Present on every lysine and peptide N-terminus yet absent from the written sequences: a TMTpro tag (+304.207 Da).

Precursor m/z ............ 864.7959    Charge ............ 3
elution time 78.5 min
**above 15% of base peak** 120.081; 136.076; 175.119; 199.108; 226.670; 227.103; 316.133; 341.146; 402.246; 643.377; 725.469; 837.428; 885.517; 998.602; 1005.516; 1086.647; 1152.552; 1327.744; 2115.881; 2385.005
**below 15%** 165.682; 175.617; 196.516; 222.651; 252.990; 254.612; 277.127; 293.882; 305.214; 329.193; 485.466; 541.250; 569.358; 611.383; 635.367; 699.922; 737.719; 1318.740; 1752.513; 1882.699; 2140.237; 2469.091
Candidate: TQTSDPAM[Oxidation]LPTMIGLLAEAGVR
Conf.: strong
Runners-up: n/a
Mods: oxidation on M8
Formula: C105[13C]7H191N27[15N]2O36S2
Theoretical neutral mass: 2591.3624 Da
Error: +1.4 ppm
Share of listed intensity explained: 41%
Source protein: D-3-phosphoglycerate dehydrogenase (PHGDH, O43175)
Neutral mass: 2591.366 Da
Interpreted peaks: 175.119 = y1, 305.214 = tag ion, 316.133 = int(PAM[Oxidation]), 402.246 = y4, 635.367 = b3, 837.428 = b5, 885.517 = y9, 998.602 = y10, 1005.516 = b7, 1152.552 = b8, 1327.744 = y13

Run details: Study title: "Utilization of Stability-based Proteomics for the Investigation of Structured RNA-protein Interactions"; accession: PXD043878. Organism of origin: Homo sapiens. Conditions of this sample: strain: LNCaP; material: nuclear lysate. Proteins were cut into peptides with trypsin. Instrument: Orbitrap Exploris 480, HCD.